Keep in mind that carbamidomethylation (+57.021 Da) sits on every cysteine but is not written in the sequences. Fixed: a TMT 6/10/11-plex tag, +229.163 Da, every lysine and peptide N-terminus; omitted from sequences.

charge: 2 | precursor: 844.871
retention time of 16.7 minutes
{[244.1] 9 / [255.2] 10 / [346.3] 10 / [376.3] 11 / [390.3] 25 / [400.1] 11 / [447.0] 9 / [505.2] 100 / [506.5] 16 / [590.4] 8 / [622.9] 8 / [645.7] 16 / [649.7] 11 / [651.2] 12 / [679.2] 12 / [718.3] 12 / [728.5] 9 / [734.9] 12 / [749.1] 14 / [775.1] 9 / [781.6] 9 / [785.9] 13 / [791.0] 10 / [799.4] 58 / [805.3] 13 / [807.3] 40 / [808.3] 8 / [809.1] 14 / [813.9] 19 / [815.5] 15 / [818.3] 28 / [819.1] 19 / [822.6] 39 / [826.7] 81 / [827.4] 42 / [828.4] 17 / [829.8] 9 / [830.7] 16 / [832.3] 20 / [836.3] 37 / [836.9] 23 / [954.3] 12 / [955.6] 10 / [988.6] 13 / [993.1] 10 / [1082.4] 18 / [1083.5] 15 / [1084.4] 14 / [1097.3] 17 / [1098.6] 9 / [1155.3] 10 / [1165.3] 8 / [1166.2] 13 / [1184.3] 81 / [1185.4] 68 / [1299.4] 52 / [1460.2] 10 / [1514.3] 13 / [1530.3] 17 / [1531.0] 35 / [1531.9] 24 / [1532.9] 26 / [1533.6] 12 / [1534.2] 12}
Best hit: CDSSQFQCTNGR
Confidence: firm
Elemental formula: C63[13C]4H106N21[15N]O25S2
Monoisotopic mass: 1687.7245 Da
Matched intensity: 36%
Source protein: Very low-density lipoprotein receptor (Vldlr, P98156)
Position in protein: 33-44
Taxon: Mus musculus
Precursor neutral mass: 1687.727 Da
Fragment annotation:
  505.2 b_2
  1184.3 y_10
  1185.4 y_10 isotope
  1299.4 y_11
  807.3 b_5
  390.3 b_1
  1082.4 b_7
  1097.3 y_9
  1083.5 b_7 isotope
  651.2 a_4
  679.2 b_4
  954.3 b_6
  346.3 y_3
  447.0 y_4
  808.3 b_5 isotope
  590.4 y_5-NH3

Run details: The study's record names Homo sapiens and Mus musculus. The sample: material: hippocampus; tmt channels: Ubqln2 knockout and wild type littermates mixed; method: TMT10-plex SPS-MS3, Orbitrap Fusion; fraction: 8. Proteins were proteolysed with trypsin. Spectra were acquired by CID fragmentation. Fragment m/z values are accurate only to about 0.5.